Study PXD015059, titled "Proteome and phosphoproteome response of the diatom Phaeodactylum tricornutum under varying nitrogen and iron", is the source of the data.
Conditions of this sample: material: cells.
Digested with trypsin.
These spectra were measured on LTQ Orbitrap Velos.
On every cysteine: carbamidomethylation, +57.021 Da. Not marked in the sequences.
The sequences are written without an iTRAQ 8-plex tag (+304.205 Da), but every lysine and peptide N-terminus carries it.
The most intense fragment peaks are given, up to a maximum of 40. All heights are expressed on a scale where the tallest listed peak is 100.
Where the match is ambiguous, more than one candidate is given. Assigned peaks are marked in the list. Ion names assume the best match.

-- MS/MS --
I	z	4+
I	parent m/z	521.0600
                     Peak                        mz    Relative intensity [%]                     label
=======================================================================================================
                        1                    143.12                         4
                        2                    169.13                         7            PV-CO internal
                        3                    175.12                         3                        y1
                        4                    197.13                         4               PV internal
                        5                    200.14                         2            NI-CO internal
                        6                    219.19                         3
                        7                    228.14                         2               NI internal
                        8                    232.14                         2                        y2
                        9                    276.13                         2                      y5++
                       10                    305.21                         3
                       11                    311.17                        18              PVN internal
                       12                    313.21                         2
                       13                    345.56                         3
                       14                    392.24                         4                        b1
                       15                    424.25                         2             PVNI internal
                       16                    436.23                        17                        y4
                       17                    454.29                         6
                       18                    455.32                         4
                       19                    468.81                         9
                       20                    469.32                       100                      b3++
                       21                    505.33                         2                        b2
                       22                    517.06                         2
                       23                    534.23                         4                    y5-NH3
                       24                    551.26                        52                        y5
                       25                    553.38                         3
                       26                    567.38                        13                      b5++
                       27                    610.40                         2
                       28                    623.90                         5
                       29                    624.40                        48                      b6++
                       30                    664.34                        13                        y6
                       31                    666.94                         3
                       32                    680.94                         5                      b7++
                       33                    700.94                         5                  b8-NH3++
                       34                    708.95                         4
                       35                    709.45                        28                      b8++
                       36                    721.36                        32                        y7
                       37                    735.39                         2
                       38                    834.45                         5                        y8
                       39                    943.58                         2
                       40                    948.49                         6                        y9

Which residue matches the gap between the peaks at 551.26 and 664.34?
Here the gap is 113.08, a match for leucine or isoleucine (L/I) with its residue mass of 113.08.

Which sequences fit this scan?
SLKPVNIGIN[+0.9840]GFGR
Est. probability: 99%
Runners-up: none